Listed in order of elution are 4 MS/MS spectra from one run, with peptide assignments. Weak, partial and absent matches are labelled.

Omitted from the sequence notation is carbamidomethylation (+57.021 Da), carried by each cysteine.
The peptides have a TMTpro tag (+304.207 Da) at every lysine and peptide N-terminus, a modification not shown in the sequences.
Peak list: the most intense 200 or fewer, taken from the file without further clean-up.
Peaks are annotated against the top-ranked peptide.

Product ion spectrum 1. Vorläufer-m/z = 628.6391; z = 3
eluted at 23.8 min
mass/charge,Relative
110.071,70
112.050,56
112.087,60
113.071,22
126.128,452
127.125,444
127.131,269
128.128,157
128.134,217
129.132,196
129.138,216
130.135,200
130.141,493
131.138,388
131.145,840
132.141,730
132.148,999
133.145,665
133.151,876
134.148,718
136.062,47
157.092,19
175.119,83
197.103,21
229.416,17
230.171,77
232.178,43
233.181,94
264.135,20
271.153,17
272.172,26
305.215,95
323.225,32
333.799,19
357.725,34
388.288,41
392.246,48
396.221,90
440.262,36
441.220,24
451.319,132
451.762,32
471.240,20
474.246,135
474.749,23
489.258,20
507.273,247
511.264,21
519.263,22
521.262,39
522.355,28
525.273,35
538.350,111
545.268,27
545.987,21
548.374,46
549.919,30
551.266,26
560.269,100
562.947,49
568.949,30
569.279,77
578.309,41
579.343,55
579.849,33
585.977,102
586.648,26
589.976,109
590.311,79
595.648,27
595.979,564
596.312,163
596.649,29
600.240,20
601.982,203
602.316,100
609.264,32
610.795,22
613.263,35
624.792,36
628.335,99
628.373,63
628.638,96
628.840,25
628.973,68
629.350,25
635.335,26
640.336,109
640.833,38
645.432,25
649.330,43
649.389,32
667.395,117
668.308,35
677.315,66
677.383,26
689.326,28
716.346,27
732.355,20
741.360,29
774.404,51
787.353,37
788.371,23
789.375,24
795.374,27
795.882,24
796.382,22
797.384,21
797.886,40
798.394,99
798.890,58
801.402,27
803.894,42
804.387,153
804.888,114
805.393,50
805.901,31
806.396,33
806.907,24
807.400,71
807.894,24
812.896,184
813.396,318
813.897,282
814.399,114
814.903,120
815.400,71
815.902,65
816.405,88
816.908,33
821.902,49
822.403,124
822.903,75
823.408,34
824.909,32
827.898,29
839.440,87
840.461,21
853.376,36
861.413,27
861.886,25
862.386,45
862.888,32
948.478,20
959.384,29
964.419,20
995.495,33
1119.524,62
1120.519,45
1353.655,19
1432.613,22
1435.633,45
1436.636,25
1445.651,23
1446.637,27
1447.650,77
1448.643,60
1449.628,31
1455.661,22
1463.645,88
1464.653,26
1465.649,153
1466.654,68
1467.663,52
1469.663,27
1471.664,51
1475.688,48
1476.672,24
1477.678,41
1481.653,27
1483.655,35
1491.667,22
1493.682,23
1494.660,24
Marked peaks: 451.319 (y1 +K) | 538.350 (y2 +S) | 667.395 (y3 +E) | 839.440 (y5 +GD) | 689.326 (y10++) | 392.246 (b1 +S) | 507.273 (b2 +D) | 578.309 (b3 +A) | 635.335 (b4 +G) | 396.221 (b5++ +R) | 609.264 (b9++) | 649.389 (y3-H2O) | 822.403 (y5-NH3) | 995.495 (y7-H3PO4) | 640.336 (y10-H3PO4++) | 489.258 (b2-H2O) | 774.404 (b5-NH3) | 474.246 (b7-H3PO4++) | 1119.524 (b9-H3PO4) | 560.269 (b9-H3PO4++) | 624.792 (b10-H3PO4++) | 668.308 (b11-H3PO4++) | 595.979 (p-H3PO4+++) | 628.638 (p+++) | 112.087 (imm(R-NH3)) | 305.215 (cleaved tag) | 126.128 (reporter) | 127.125 (reporter) | 127.131 (reporter) | 128.128 (reporter) | 128.134 (reporter) | 129.132 (reporter) | 129.138 (reporter) | 130.135 (reporter) | 130.141 (reporter) | 131.138 (reporter) | 131.145 (reporter) | 132.141 (reporter) | 132.148 (reporter) | 133.145 (reporter) | 133.151 (reporter) | 134.148 (reporter) | 474.749 (b7-H3PO4++ M+1) | 596.312 (p-H3PO4+++ M+1) | 596.649 (p-H3PO4+++ M+2) | 628.973 (p+++ M+1) | 640.833 (y10-H3PO4++ M+1) | 823.408 (y5-NH3 M+1) | 1120.519 (b9-H3PO4 M+1)
Top candidate: SDAGRSS(+79.97)GDESK (0.75); else SDAGRS(+79.97)SGDESK (0.25)
Too few site-determining ions to place the modification firmly.
From protein: Neuron navigator 2 (NAV2, Q8IVL1)

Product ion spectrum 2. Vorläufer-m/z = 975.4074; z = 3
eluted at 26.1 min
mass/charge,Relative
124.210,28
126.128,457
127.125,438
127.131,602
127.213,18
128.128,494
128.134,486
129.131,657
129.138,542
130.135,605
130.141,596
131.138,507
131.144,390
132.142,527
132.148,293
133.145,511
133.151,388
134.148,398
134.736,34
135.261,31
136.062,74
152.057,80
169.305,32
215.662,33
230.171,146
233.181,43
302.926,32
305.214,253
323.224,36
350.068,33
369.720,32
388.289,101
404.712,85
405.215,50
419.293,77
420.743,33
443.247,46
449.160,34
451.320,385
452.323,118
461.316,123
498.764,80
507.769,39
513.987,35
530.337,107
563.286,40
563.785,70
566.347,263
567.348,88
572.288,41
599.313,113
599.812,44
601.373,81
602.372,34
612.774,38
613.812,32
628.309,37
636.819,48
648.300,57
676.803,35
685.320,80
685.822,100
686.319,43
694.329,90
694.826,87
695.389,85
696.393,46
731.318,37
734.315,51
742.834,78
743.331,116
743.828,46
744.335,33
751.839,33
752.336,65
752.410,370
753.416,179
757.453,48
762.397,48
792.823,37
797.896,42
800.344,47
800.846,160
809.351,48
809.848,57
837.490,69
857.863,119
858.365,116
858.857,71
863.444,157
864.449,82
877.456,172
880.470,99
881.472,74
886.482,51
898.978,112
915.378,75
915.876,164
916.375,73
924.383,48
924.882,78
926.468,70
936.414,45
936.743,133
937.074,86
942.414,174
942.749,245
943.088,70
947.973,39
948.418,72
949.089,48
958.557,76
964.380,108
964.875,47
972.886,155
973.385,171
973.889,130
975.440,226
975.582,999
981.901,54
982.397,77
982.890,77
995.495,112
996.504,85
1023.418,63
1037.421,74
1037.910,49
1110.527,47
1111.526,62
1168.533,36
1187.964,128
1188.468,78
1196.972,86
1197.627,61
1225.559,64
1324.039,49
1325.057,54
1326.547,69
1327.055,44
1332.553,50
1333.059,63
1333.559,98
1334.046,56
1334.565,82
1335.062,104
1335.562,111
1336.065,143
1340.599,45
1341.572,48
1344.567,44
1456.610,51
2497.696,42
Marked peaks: 451.320 (y1 +K) | 566.347 (y2 +D) | 695.389 (y3 +E) | 752.410 (y4 +G) | 880.470 (y5 +Q) | 995.495 (y6 +D) | 1110.527 (y7 +D) | 1225.559 (y8 +D) | 461.316 (b1 +R) | 628.309 (b2 +S(+79.97)) | 676.803 (b8++) | 734.315 (b9++ +D) | 863.444 (y5-NH3) | 530.337 (b2-H3PO4) | 601.373 (b3-H3PO4) | 369.720 (b4-H3PO4++) | 948.418 (b5-NH3) | 498.764 (b6-H3PO4++) | 563.286 (b7-H3PO4++) | 685.320 (b9-H3PO4++) | 742.834 (b10-H3PO4++) | 800.344 (b11-H3PO4++) | 857.863 (b12-H3PO4++) | 915.378 (b13-H3PO4++) | 972.886 (b14-H3PO4++) | 305.214 (cleaved tag) | 126.128 (reporter) | 127.125 (reporter) | 127.131 (reporter) | 128.128 (reporter) | 128.134 (reporter) | 129.131 (reporter) | 129.138 (reporter) | 130.135 (reporter) | 130.141 (reporter) | 131.138 (reporter) | 131.144 (reporter) | 132.142 (reporter) | 132.148 (reporter) | 133.145 (reporter) | 133.151 (reporter) | 134.148 (reporter) | 452.323 (y1 M+1) | 563.785 (b7-H3PO4++ M+1) | 567.348 (y2 M+1) | 602.372 (b3-H3PO4 M+1) | 685.822 (b9-H3PO4++ M+1) | 686.319 (b9-H3PO4++ M+2) | 696.393 (y3 M+1) | 743.331 (b10-H3PO4++ M+1) | 743.828 (b10-H3PO4++ M+2) | 744.335 (b10-H3PO4++ M+3) | 753.416 (y4 M+1) | 800.846 (b11-H3PO4++ M+1) | 858.365 (b12-H3PO4++ M+1) | 864.449 (y5-NH3 M+1) | 881.472 (y5 M+1) | 915.876 (b13-H3PO4++ M+1) | 916.375 (b13-H3PO4++ M+2) | 973.385 (b14-H3PO4++ M+1) | 973.889 (b14-H3PO4++ M+2) | 996.504 (y6 M+1) | 1111.526 (y7 M+1)
Top candidate: RS(+79.97)AHEEEEDDDDDDQGEDK as its M+2 isotope (0.99)
Modifications: phosphorylation on S2 | Intensity explained: 65% | From protein: Protein FAM171A1 (FAM171A1, Q5VUB5)

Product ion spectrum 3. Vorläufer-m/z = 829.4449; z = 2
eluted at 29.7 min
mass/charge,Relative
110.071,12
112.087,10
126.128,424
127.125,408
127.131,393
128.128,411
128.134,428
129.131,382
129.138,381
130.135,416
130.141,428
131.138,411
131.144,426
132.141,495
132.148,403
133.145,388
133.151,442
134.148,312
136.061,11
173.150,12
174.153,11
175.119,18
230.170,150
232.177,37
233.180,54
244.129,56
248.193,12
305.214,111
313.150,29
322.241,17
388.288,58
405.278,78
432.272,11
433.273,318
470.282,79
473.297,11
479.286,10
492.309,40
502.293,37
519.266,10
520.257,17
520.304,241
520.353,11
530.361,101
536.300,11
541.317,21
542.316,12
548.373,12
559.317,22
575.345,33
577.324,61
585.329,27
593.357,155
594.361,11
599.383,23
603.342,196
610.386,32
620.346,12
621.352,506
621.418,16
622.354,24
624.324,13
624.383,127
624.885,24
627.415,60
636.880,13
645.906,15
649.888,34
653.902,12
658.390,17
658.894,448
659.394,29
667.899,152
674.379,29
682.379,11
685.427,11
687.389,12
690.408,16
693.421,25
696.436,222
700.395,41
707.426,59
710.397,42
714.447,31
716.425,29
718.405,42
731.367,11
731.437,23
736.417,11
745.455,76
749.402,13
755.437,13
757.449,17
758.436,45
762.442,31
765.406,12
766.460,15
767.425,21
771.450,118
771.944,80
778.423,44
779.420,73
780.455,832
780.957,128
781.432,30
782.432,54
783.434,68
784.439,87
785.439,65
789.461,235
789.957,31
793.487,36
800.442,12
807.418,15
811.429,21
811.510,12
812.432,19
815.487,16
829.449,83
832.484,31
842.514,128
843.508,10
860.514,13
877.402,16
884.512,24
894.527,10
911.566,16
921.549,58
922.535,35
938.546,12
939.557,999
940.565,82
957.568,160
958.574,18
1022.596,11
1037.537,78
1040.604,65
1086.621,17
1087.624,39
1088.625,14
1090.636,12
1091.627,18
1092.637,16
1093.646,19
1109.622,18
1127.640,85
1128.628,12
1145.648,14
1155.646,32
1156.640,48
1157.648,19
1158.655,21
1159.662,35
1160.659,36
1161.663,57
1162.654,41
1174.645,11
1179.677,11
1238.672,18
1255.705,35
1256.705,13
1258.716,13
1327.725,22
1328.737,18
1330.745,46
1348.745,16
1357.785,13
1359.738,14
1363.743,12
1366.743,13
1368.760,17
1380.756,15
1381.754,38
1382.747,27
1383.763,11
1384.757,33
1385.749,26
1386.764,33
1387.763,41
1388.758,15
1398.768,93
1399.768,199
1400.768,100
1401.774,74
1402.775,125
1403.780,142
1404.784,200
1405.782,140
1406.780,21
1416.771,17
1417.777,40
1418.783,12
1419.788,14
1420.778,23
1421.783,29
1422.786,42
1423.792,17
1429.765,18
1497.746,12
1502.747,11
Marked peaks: 244.129 (y2 +PQ) | 1037.537 (y6) | 519.266 (y6++) | 433.273 (b1 +Q) | 520.304 (b2 +S) | 621.352 (b3 +T) | 718.405 (b4 +P) | 624.383 (b6++ +PK) | 313.150 (y3-H3PO4) | 745.455 (y4-H3PO4) | 939.557 (y6-H3PO4) | 470.282 (y6-H3PO4++) | 1040.604 (y7-H3PO4) | 1127.640 (y8-H3PO4) | 502.293 (b2-H2O) | 603.342 (b3-H2O) | 700.395 (b4-H2O) | 658.894 (b7-H3PO4++) | 707.426 (b8-H3PO4++) | 405.278 (a1) | 492.309 (a2) | 593.357 (a3) | 690.408 (a4) | 780.455 (p-H3PO4++) | 829.449 (p++) | 530.361 (int. PK) | 627.415 (int. PPK) | 305.214 (cleaved tag) | 126.128 (reporter) | 127.125 (reporter) | 127.131 (reporter) | 128.128 (reporter) | 128.134 (reporter) | 129.131 (reporter) | 129.138 (reporter) | 130.135 (reporter) | 130.141 (reporter) | 131.138 (reporter) | 131.144 (reporter) | 132.141 (reporter) | 132.148 (reporter) | 133.145 (reporter) | 133.151 (reporter) | 134.148 (reporter) | 594.361 (a3 M+1) | 622.354 (b3 M+1) | 624.885 (b6++ M+1) | 659.394 (b7-H3PO4++ M+1) | 780.957 (p-H3PO4++ M+1) | 940.565 (y6-H3PO4 M+1)
Top candidate: QSTPPKS(+79.97)PQ (0.99)
Modifications: phosphorylation on S7 | Intensity explained: 68% | From protein: La-related protein 4B (LARP4B, Q92615) | Peptide ends: one end was not made by the enzyme

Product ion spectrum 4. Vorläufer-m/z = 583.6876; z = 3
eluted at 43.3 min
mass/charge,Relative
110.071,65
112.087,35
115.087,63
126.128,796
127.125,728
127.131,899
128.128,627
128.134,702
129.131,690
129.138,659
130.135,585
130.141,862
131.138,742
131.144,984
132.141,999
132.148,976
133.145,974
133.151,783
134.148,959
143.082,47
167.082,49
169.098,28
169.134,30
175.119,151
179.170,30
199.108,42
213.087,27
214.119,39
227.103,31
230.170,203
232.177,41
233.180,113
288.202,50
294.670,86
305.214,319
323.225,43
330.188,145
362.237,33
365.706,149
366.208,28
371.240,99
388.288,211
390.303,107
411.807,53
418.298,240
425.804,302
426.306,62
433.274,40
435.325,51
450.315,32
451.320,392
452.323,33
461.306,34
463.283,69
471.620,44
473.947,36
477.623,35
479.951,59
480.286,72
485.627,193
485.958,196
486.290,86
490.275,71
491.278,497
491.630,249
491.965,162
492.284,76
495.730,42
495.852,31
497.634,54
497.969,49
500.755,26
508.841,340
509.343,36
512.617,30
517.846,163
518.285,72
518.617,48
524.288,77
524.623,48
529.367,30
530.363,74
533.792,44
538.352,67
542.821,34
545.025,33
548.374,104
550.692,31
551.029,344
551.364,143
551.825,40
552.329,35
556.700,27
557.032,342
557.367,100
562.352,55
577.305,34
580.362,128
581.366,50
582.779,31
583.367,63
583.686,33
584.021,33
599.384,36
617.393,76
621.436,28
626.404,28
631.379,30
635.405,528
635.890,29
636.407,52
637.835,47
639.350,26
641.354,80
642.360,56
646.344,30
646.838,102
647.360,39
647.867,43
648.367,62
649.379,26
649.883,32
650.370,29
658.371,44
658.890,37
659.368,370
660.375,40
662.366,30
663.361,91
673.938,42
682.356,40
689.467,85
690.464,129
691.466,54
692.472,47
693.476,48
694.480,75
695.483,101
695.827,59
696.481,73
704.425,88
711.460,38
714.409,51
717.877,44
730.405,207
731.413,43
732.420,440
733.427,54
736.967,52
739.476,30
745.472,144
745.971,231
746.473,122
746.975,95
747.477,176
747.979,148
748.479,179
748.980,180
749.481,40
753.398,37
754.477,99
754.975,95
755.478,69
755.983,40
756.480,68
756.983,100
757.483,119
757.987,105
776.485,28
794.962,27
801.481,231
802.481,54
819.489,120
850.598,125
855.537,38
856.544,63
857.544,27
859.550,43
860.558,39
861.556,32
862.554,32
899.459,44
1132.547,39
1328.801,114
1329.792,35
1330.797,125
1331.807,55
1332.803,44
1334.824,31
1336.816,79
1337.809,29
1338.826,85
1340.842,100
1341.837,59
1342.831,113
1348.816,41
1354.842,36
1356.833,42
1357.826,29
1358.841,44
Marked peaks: 451.320 (y1 +K) | 538.352 (y2 +S) | 635.405 (y3 +P) | 899.459 (y5 +PS(+79.97)) | 418.298 (b1 +L) | 850.598 (b2 +K) | 425.804 (b2++) | 617.393 (y3-H2O) | 704.425 (y4-H3PO4) | 801.481 (y5-H3PO4) | 508.841 (b4-H3PO4++) | 641.354 (b6-NH3++) | 390.303 (a1) | 551.029 (p-H3PO4+++) | 583.686 (p+++) | 305.214 (cleaved tag) | 126.128 (reporter) | 127.125 (reporter) | 127.131 (reporter) | 128.128 (reporter) | 128.134 (reporter) | 129.131 (reporter) | 129.138 (reporter) | 130.135 (reporter) | 130.141 (reporter) | 131.138 (reporter) | 131.144 (reporter) | 132.141 (reporter) | 132.148 (reporter) | 133.145 (reporter) | 133.151 (reporter) | 134.148 (reporter) | 426.306 (b2++ M+1) | 452.323 (y1 M+1) | 509.343 (b4-H3PO4++ M+1) | 551.364 (p-H3PO4+++ M+1) | 584.021 (p+++ M+1) | 636.407 (y3 M+1) | 802.481 (y5-H3PO4 M+1)
Top candidate: LKPS(+79.97)PSK (0.99)
Modifications: phosphorylation on S4 | Intensity explained: 57% | Peptide ends: one end was not made by the enzyme

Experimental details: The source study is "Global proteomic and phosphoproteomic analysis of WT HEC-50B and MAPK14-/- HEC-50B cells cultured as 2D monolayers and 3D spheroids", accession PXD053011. The sample was obtained from Homo sapiens. Sample details: strain: HEC-50B; material: cells; time: 12 days culture; extract: phosphopeptides (Fe-NTA enrichment); mixed conditions: wild type and MAPK14 knockout, 2D monolayer and 3D spheroid; fraction: 1. Proteins were subjected to digestion with trypsin. Fragmentation: HCD; instrument: Orbitrap Exploris 480.